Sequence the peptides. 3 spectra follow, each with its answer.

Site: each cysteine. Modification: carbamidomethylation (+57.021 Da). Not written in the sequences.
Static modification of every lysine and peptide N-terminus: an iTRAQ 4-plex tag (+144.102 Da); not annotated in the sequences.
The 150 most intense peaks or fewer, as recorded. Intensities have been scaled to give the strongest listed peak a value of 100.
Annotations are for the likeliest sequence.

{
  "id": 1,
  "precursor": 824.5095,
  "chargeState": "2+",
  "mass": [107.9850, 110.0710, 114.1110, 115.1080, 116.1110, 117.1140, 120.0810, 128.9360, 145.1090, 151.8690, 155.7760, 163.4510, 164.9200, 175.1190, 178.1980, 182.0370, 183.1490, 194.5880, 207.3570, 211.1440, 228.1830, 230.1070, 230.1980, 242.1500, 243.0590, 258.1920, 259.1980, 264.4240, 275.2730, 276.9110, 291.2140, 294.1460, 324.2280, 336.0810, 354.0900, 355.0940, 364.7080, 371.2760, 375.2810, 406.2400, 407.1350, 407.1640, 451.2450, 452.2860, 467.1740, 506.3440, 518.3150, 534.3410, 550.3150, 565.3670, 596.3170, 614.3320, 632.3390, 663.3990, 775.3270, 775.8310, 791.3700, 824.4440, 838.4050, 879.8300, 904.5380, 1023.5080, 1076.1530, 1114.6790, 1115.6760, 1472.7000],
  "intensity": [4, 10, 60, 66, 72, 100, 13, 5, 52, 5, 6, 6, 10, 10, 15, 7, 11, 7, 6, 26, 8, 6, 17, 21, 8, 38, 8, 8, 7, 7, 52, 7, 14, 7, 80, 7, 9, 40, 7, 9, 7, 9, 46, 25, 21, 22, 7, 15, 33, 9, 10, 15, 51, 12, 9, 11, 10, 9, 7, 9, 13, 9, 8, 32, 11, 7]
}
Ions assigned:
ion	m/z
y1	291.2140
y2	451.2450
y3	550.3150
y4	663.3990
y6	904.5380
y8	1114.6790
b1	258.1920
b2	371.2760
b3	534.3410
a1	230.1980
a3	506.3440
internal PLL	324.2280
internal PLLQ	452.2860
internal PLLQI	565.3670
intact tag	145.1090
reporter ion	114.1110
reporter ion	115.1080
reporter ion	116.1110
reporter ion	117.1140
b1 iso1	259.1980
y8 iso1	1115.6760
Sequence: LLYPLLQIVCK, 99%

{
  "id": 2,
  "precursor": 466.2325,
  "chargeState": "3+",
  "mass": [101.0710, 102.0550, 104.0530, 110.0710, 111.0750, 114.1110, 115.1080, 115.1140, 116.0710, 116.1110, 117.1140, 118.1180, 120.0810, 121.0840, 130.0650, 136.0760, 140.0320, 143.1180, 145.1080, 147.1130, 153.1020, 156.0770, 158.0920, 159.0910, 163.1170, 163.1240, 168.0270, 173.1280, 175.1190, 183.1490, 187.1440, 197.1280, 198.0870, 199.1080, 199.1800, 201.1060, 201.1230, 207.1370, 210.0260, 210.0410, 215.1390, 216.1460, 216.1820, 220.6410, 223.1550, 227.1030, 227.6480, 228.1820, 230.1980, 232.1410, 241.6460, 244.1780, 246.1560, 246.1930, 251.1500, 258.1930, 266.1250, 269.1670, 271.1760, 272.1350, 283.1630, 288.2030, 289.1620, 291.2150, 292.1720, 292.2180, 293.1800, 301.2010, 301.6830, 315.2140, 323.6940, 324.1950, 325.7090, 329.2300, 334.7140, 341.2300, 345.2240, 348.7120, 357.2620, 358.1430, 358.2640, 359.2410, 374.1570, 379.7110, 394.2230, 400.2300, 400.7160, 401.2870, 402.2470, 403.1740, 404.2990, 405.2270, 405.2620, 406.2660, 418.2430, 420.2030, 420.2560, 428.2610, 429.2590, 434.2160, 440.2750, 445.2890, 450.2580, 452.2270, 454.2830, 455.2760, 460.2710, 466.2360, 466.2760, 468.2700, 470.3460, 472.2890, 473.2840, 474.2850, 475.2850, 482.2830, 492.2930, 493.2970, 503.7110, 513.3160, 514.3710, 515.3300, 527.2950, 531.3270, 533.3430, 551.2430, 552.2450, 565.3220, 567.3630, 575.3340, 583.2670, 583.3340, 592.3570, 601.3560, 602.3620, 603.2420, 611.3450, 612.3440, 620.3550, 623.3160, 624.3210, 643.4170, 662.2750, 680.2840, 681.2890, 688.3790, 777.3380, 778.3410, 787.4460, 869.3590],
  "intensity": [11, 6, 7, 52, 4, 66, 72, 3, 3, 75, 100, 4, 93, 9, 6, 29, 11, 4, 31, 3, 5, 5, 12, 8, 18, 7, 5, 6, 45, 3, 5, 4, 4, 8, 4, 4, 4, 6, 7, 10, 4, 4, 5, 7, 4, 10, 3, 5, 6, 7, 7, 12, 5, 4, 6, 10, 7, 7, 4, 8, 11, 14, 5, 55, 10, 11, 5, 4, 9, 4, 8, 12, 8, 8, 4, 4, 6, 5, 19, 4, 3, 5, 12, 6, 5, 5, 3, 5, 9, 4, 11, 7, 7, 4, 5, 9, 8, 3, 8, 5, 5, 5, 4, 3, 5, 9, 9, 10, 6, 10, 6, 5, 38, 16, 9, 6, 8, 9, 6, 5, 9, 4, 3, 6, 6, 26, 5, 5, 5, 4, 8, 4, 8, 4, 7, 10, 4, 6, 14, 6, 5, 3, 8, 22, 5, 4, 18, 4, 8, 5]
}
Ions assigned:
ion	m/z
y1	175.1190
y2	289.1620
y3	420.2030
y4	551.2430
y5	680.2840
y6	777.3380
b1	258.1930
b2	359.2410
b3	473.2840
b4	620.3550
y1-NH3	158.0920
y2-NH3	272.1350
y3-NH3	403.1740
y5-H2O	662.2750
b2-H2O	341.2300
b3-H2O	455.2760
a1	230.1980
a3	445.2890
a4	592.3570
parent+++	466.2360
internal PEM	358.1430
imm(E)	102.0550
imm(M)	104.0530
imm(F)	120.0810
intact tag	145.1080
reporter ion	114.1110
reporter ion	115.1080
reporter ion	115.1140
reporter ion	116.1110
reporter ion	117.1140
reporter ion iso1	118.1180
imm(F) iso1	121.0840
b3 iso1	474.2850
b3 iso2	475.2850
y4 iso1	552.2450
y5 iso1	681.2890
y6 iso1	778.3410
Sequence: LTNFPEMMNR, 99%

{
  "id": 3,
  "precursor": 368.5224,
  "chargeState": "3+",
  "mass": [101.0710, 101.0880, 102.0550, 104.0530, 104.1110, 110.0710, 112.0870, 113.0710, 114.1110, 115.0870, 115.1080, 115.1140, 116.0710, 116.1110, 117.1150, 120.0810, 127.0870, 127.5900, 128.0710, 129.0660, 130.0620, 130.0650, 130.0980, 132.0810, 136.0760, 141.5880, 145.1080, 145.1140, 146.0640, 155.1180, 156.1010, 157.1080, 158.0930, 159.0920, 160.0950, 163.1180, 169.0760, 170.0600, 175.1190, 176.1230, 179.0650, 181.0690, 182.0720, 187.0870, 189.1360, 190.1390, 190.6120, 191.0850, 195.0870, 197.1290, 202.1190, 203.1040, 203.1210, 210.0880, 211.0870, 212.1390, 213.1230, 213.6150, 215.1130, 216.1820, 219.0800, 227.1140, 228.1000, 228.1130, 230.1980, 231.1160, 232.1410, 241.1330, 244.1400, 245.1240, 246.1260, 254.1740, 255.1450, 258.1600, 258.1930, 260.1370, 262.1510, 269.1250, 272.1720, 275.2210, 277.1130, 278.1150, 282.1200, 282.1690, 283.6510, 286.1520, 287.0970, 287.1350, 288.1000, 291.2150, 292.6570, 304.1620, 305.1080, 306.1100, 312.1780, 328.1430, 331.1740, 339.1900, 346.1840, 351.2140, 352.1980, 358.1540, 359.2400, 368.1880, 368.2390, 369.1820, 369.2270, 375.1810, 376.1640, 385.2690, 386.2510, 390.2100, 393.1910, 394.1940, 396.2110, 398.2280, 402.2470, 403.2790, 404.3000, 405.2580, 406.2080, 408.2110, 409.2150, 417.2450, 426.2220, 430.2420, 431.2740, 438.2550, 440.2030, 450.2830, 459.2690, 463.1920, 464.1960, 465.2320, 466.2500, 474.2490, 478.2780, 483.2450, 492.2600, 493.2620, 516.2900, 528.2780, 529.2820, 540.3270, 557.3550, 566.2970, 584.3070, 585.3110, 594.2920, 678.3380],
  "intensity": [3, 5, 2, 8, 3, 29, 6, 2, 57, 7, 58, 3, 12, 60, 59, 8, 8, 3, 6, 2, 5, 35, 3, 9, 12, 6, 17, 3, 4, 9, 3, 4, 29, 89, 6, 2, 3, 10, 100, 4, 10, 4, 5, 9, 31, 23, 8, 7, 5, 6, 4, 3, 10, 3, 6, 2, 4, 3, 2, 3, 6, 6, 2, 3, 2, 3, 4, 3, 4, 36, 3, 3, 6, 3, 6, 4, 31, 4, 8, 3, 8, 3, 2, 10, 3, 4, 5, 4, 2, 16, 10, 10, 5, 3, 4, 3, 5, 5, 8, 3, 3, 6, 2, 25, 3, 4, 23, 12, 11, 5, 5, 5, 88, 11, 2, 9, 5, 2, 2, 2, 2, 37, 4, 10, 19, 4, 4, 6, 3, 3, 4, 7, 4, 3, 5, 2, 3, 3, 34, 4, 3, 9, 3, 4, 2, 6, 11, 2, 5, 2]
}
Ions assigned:
ion	m/z
y1	175.1190
y2	262.1510
y3	393.1910
y4	492.2600
y5	678.3380
b1	282.1690
b1++	141.5880
b2	339.1900
b3	426.2220
b3++	213.6150
y1-H2O	157.1080
y1-NH3	158.0930
y2-H2O	244.1400
y2-NH3	245.1240
y3-H2O	375.1810
y3-NH3	376.1640
y4-H2O	474.2490
b3-H2O	408.2110
b4-H2O	594.2920
a1	254.1740
a3	398.2280
internal MS-CO	191.0850
internal VM-CO	203.1210
internal MS	219.0800
internal VM	231.1160
imm(M)	104.0530
imm(H)	110.0710
imm(R-NH3)	112.0870
imm(W)	159.0920
intact tag	145.1080
reporter ion	114.1110
reporter ion	115.1080
reporter ion	115.1140
reporter ion	116.1110
reporter ion	117.1150
imm(W) iso1	160.0950
y1 iso1	176.1230
y2-NH3 iso1	246.1260
y3 iso1	394.1940
b3-H2O iso1	409.2150
y4 iso1	493.2620
Sequence: HGSWVMSR, 99%

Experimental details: The sample analysed here came from Mus musculus. Recorded for this sample: material: sperm; itraq mix: Cmtm4 knockout and wild type. The protein sample was treated with trypsin for digestion. The instrument in this experiment was Q Exactive.